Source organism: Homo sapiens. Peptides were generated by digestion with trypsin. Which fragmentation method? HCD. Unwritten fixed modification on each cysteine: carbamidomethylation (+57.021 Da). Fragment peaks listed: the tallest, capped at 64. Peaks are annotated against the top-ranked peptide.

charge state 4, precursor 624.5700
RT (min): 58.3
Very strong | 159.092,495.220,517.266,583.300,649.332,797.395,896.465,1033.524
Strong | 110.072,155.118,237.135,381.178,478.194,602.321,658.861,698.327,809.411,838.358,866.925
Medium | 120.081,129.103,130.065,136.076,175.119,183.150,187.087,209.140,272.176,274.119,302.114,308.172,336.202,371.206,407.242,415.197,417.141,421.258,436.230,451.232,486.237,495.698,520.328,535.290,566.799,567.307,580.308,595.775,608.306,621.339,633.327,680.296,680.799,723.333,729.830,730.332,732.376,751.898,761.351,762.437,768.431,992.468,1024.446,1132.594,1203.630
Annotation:
175.119 y1 +R
436.230 y3 +FN
583.300 y4 +F
698.327 y5 +D
797.395 y6 +V
896.465 y7 +V
1033.524 y8 +H
517.266 y8^2+
1132.594 y9 +V
566.799 y9^2+
1203.630 y10 +A
602.321 y10^2+
658.861 y11^2+ +I
751.898 y12^2+ +W
809.411 y13^2+ +D
866.925 y14^2+ +D
209.140 int VH-CO
237.135 int VH
274.119 int DW-CO
302.114 int DW
308.172 int AVH
336.202 int VHV
371.206 int WIA
381.178 int PPGE
407.242 int AVHV
415.197 int DWI
417.141 int DDW
421.258 int IAVH
451.232 int HVVD
486.237 int DWIA
495.220 int PPGEN
608.306 int PPGENI
110.072 immonium H
120.081 immonium F
159.092 immonium W
Rank 1: (ac)-LPPGENIDDWIAVHVVDFFNR
Probability correct: 0.90
Modifications: acetylation on the N-terminus | Calculated mass: 2494.2281 Da | Precursor error: +9.1 ppm | Intensity explained: 70% | Bond coverage: 13 of 20 | Species: Homo sapiens | Measured neutral mass: 2494.251 Da | Order taken from the database: L1-I7, F19-N20